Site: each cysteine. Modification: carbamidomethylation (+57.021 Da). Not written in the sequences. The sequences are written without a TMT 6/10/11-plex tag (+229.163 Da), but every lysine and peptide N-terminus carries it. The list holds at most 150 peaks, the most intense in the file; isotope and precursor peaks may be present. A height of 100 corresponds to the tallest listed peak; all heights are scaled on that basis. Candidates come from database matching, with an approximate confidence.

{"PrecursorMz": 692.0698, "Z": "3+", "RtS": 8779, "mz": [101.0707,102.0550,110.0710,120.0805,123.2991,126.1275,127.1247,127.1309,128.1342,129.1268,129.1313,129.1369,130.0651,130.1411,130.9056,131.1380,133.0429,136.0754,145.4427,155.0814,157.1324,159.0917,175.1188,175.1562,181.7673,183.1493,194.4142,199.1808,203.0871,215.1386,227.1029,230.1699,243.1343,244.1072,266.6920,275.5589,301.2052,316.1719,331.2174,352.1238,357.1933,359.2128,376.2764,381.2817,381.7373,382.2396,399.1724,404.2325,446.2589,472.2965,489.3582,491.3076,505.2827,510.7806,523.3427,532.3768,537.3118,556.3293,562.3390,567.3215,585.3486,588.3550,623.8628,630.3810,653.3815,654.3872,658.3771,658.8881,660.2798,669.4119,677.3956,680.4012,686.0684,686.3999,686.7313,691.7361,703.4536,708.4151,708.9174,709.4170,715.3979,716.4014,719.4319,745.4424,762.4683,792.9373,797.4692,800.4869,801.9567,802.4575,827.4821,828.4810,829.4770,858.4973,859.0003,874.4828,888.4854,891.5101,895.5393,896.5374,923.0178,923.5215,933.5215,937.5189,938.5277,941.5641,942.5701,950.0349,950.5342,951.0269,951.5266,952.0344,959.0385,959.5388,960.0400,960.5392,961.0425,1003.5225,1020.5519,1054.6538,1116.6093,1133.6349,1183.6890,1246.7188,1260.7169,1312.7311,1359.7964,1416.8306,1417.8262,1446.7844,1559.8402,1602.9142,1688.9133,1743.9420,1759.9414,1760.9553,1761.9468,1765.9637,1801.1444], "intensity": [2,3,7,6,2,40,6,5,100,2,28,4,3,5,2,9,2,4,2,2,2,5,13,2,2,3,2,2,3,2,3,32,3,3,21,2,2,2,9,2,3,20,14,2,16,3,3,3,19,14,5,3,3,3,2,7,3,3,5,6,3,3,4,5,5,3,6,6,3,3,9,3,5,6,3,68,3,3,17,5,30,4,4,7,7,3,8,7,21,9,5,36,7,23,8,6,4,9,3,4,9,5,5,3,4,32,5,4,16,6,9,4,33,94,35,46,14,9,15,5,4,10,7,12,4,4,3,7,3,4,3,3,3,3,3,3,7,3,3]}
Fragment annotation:
y1	175.1188
y2	532.3768
y2^2	266.6920
y3^2	331.2174
y4	762.4683
y4^2	381.7373
y5	891.5101
y5^2	446.2589
y6	1020.5519
y6^2	510.7806
y7	1133.6349
y7^2	567.3215
y8	1246.7188
y8^2	623.8628
y9	1359.7964
y9^2	680.4012
y10	1416.8306
y10^2	708.9174
y11	1602.9142
y11^2	801.9567
y12^2	858.4973
b1	359.2128
b2	472.2965
b3	658.3771
b4	715.3979
b5	828.4810
b6	941.5641
b7	1054.6538
b8	1183.6890
b9	1312.7311
y4-NH3	745.4424
y5-NH3	874.4828
y6-NH3	1003.5225
y7-NH3	1116.6093
a3	630.3810
a5	800.4869
p-H2O^3	686.0684
int. IE-CO	215.1386
int. IE	243.1343
int. WG	244.1072
int. LWG	357.1933
int. TEK	588.3550
Imm-E	102.0550
Imm-W	159.0917
tag ion	230.1699
reporter	126.1275
reporter	127.1247
reporter	127.1309
reporter	128.1342
reporter	129.1268
reporter	129.1313
reporter	129.1369
reporter	130.1411
reporter	131.1380
y4^2 M+1	382.2396
p-H2O^3 M+1	686.3999
p-H2O^3 M+2	686.7313
y10^2 M+1	709.4170
b4 M+1	716.4014
y11^2 M+1	802.4575
b5 M+1	829.4770
y12^2 M+1	859.0003
b6 M+1	942.5701
y10 M+1	1417.8262
Candidates: {"ELWGLLIEETEKR": "99%"}
Error: -0.0 ppm
Matched intensity: 57%
Bonds covered: 12 of 12
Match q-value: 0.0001
Source protein: Spectrin beta chain (SPTBN1, A0ABI7VQT8)
Residues: 1574-1586
Taxon: Felis catus
Neutral mass: 2073.188 Da
Residues whose order the peaks leave open: none
Likely interfering peptide: TPAGLQVLNDYLADK, 3+, precursor 692.73. Ions: y1 376.2764, b4 556.3293, y3 562.3390, b5 669.4119, b6 797.4692, b7 896.5374

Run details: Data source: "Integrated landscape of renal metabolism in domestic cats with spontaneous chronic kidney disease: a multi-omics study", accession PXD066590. Derived from Felis catus. Conditions of this sample: material: kidney medulla. Protease used: trypsin. Instrument = Orbitrap Fusion Lumos.